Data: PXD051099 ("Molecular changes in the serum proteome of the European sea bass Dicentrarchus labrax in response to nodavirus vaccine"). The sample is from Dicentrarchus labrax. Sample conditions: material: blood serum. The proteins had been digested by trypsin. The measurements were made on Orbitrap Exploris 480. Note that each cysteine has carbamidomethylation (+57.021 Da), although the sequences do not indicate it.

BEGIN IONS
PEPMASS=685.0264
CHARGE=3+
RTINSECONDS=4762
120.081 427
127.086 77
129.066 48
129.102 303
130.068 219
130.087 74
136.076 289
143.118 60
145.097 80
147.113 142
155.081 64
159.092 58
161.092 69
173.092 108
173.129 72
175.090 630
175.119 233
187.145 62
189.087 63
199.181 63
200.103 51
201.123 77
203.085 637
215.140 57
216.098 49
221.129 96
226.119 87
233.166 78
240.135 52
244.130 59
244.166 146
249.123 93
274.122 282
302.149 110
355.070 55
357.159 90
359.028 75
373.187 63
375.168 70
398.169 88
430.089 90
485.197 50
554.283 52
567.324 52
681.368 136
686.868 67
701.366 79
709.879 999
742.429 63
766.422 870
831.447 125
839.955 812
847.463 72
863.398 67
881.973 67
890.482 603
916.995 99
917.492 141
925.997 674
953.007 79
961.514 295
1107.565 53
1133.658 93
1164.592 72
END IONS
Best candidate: MAATFIGNNTAIQEIFRR
Chance of being right: 0.99
Other contenders: -
Mods: none; Molecular formula: C90H145N27O26S; Theoretical neutral mass: 2052.0575 Da; Error: -0.1 ppm; Intensity explained: 72%; Backbone bonds with an ion: 9 of 17; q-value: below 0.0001; From protein: Tubulin beta chain (TUB, E6ZF69); Protein positions: 363-380; Species: Dicentrarchus labrax; Neutral mass: 2052.057 Da; Residues whose order the peaks leave open: T10-R17
Annotated peaks: 120.081 F immonium; 145.097 internal-AT-28; 155.081 internal-AT-18; 173.092 internal-AT; 175.090 a_2; 175.119 y_1; 203.085 b_2; 216.098 internal-NT; 221.129 internal-TF-28; 226.119 internal-AAT-18; 244.130 internal-AAT; 249.123 internal-TF; 274.122 b_3; 357.159 b_4-18; 375.168 b_4; 567.324 y_9^2; 681.368 y_11^2; 701.366 y_12-17^2; 709.879 y_12^2; 766.422 y_13^2; 831.447 y_6-17; 839.955 y_14^2; 881.973 y_15-17^2; 890.482 y_15^2; 916.995 y_16-18^2; 917.492 y_16-17^2; 925.997 y_16^2; 953.007 y_17-17^2; 961.514 y_17^2